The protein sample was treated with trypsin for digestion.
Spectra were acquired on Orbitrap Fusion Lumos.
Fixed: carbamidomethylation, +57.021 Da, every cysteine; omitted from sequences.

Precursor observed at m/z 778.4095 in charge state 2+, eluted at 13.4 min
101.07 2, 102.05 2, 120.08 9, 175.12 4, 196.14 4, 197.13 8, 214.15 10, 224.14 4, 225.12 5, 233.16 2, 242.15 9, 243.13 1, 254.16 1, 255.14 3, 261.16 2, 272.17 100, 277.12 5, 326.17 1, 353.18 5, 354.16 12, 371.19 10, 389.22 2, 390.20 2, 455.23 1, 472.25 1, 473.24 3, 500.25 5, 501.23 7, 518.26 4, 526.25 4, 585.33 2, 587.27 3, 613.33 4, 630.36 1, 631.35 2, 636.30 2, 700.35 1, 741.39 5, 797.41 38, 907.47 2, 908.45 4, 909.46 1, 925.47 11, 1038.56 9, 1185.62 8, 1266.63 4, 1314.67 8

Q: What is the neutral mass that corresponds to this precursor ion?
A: Using (m/z − 1.00728) × 2, the mass is 1554.804 Da.

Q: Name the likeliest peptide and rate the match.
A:
- QLEFLQPLAEDPR - confident, 99%

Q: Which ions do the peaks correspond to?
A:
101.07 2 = a(1), 102.05 2 = imm. E, 120.08 9 = imm. F, 175.12 4 = y(1), 196.14 4 = ?, 197.13 8 = ?, 214.15 10 = a(2), 224.14 4 = b(2)-H2O, 225.12 5 = b(2)-NH3, 233.16 2 = internal FL-CO, 242.15 9 = b(2), 243.13 1 = ?, 254.16 1 = y(2)-H2O, 255.14 3 = y(2)-NH3, 261.16 2 = internal FL, 272.17 100 = y(2), 277.12 5 = internal EF, 326.17 1 = ?, 353.18 5 = b(3)-H2O, 354.16 12 = b(3)-NH3, 371.19 10 = b(3), 389.22 2 = internal FLQ, 390.20 2 = y(7)-H2O²⁺, 455.23 1 = ?, 472.25 1 = ?, 473.24 3 = ?, 500.25 5 = b(4)-H2O, 501.23 7 = b(4)-NH3, 518.26 4 = b(4), 526.25 4 = internal PLAED, 585.33 2 = ?, 587.27 3 = y(5), 613.33 4 = b(5)-H2O, 630.36 1 = ?, 631.35 2 = b(5), 636.30 2 = ?, 700.35 1 = y(6), 741.39 5 = b(6)-H2O, 797.41 38 = y(7), 907.47 2 = y(8)-H2O, 908.45 4 = y(8)-NH3, 909.46 1 = ?, 925.47 11 = y(8), 1038.56 9 = y(9), 1185.62 8 = y(10), 1266.63 4 = b(11)-H2O, 1314.67 8 = y(11)

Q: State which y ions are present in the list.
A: y1, y2, y5, y6, y7, y8, y9, y10 and y11.

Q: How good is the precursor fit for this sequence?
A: The calculated value is m/z 778.4094, and the resulting error is +0.2 ppm.

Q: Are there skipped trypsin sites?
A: None.

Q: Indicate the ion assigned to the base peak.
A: The ion y(2) accounts for m/z 272.17: the last 2 residues (PR), charge 1+.